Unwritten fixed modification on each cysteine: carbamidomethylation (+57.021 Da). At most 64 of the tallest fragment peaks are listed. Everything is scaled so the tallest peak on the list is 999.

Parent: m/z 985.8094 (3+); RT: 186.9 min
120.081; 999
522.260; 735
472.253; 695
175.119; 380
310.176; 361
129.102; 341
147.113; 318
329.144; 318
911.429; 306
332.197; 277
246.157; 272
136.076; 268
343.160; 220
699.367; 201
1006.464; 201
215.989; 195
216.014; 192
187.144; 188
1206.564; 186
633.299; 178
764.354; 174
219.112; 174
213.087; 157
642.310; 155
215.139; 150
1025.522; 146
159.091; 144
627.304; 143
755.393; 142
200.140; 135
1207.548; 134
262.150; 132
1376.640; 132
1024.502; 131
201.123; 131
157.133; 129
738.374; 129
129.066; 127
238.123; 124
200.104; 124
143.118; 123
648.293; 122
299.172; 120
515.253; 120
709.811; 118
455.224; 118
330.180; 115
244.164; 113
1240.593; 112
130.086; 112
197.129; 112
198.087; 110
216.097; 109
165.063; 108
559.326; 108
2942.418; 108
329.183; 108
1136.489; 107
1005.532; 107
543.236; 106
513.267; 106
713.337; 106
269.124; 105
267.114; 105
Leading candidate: VDNIAEIAQAGADMFVAGSAIFNQPDYK
Reliability: 0.90
Alternative assignments: none
Formula: C131H199N33O43S; Calculated monoisotopic mass: 2954.4120 Da; Bonds covered: 11 of 27; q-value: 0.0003; Protein: Ribulose-phosphate 3-epimerase (rpe, B4F0B4); Protein positions: 182-209; Protein's organism: Proteus mirabilis; Order not fixed by the main ion series: V1-N3, I4-A5, A8-A10, G11-A20, N23-Q24, P25-D26
Explained peaks: F immonium = 120.08; y1-H2O = 129.10; y1-NH3 = 130.09; Y immonium = 136.08; y1 = 147.11; int. AGS-H2O = 198.09; int. AGA = 200.10; int. AGS = 216.10; int. NIA = 299.17; y2 = 310.18; b3 = 329.14; int. GSAI = 329.18; int. AIF = 332.20; int. DNI = 343.16; b5 = 513.27; y4 = 522.26; y5-NH3 = 633.30; b6 = 642.31; b7-NH3 = 738.37; b7 = 755.39; y6 = 764.35; y7 = 911.43; y8 = 1024.50; b10 = 1025.52

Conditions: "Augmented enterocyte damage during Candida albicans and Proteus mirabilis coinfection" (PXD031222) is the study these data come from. The study's record names Candida albicans and Proteus mirabilis HI4320. Sample conditions: strain: HI4320; medium: KBM cell culture medium; treatment: none (unconditioned medium); time: 5 h. Digestion protease: trypsin. Spectra from Q Exactive HF.